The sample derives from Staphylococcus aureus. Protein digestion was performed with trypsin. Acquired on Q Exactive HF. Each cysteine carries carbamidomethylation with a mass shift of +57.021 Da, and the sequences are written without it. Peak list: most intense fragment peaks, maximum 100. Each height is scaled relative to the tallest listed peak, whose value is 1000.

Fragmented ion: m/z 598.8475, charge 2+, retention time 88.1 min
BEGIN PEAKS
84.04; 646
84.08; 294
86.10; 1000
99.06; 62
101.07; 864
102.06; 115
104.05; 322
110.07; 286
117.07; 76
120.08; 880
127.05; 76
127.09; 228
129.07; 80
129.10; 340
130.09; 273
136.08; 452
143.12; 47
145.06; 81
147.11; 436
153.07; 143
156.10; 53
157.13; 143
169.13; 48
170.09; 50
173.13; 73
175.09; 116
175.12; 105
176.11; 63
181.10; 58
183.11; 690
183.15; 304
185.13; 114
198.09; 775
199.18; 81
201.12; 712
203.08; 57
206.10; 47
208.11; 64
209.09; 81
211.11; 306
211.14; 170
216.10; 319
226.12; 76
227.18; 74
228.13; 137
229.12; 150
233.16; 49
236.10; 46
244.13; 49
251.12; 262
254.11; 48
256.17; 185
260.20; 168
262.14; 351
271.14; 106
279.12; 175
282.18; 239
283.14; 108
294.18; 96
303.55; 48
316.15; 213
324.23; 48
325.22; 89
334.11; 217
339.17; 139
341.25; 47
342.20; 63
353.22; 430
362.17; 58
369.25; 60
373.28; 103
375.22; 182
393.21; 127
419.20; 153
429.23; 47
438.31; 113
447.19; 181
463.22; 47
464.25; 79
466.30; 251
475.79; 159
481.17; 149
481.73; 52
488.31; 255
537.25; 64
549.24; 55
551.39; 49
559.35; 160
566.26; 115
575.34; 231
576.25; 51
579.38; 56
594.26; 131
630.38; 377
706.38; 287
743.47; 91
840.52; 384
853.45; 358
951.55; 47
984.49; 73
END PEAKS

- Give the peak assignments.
  84.04	immonium E-H2O
84.08	immonium K-NH3
86.10	immonium L/I
101.07	immonium Q
102.06	a1
129.10	y1-H2O
130.09	y1-NH3
147.11	y1
201.12	a2
211.11	b2-H2O
229.12	b2
244.13	y2-H2O
256.17	int IAA
262.14	y2
282.18	int PIA
339.17	b3-H2O
342.20	int LLD
353.22	int PIAA
369.25	int IAAL
375.22	y3
466.30	int PIAAL
475.79	y9-H2O++
488.31	y4
559.35	y5
579.38	int PIAALL
630.38	y6
743.47	y7
840.52	y8
951.55	y9-NH3

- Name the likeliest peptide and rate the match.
  EVQPIAALLDK (confident, 99%)

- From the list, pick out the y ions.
  y1, y2, y3, y4, y5, y6, y7 and y8.

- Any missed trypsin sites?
  No missed cleavages.

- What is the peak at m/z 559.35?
  At m/z 559.35: y5, corresponding to the last 5 residues (ALLDK), charge 1+.